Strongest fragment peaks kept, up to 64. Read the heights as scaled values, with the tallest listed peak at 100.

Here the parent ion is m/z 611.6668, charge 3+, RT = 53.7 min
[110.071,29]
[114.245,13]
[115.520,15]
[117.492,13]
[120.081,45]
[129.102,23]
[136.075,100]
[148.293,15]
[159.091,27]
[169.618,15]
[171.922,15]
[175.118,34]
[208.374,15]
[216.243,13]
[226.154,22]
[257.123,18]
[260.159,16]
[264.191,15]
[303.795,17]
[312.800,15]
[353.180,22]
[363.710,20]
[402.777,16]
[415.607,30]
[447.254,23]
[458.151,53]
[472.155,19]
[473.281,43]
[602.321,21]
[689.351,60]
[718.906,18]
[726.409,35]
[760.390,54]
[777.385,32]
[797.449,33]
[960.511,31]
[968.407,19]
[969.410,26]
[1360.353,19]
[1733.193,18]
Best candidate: KADVLQAAYLASEVAQR (99%)
Mods: none | Elemental formula: C80H133N23O26 | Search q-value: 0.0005 | Residues whose order the peaks leave open: K1-A7, V14-Q16
Peak assignments: immonium Y = 136.08, y6 = 689.35, y7 = 760.39, y4 = 473.28, b7 = 726.41, y1 = 175.12, b8 = 797.45, b9 = 960.51, y5 = 602.32, b7^2 = 363.71

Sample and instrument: In terms of species, the sample is from Actinia fragacea. For digestion, trypsin was used. Mass spectrometer: Q Exactive HF.